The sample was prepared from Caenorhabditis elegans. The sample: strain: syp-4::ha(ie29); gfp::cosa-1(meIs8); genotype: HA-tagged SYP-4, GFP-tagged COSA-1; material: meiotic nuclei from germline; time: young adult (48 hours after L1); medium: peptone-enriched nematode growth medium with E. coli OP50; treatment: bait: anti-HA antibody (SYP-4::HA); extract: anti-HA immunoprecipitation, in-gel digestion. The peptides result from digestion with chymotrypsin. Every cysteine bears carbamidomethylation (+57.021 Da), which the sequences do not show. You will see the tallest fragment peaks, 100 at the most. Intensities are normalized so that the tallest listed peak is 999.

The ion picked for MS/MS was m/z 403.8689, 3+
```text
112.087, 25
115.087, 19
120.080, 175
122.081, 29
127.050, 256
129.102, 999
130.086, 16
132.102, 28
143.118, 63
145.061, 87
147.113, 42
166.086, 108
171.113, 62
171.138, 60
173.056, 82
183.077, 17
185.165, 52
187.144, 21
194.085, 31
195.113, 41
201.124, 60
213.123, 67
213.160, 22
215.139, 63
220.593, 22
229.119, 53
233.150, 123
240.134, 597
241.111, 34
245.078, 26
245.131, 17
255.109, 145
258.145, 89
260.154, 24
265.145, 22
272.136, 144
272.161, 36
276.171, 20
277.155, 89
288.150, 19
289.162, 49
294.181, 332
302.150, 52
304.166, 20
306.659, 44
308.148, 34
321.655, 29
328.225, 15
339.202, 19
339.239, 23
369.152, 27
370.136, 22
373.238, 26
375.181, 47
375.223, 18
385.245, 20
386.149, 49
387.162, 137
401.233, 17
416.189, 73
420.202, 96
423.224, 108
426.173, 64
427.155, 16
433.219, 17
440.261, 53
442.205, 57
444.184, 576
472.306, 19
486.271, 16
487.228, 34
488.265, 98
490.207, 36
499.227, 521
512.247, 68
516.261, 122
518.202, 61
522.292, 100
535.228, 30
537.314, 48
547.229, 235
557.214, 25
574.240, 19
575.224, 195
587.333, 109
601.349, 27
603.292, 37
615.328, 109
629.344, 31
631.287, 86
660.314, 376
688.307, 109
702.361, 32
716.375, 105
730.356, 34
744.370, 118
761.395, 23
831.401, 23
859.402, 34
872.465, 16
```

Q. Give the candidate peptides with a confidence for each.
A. {"GDDRMLVEKF": "high, 99%"}

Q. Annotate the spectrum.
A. y1 (166.086); y2 (294.181); y3 (423.224); y4 (522.292); b2 (173.056); b4 (444.184); b5 (575.224); b6 (688.307); y2-H2O (276.171); y2-NH3 (277.155); b4-H2O (426.173); b4-NH3 (427.155); b5-H2O (557.214); a2 (145.061); a4 (416.189); a5 (547.229); a6 (660.314); DDR internal (387.162); RML internal (401.233); DRML internal (516.261); DDRM internal (518.202); imm(R-NH3) (112.087); imm(F) (120.080)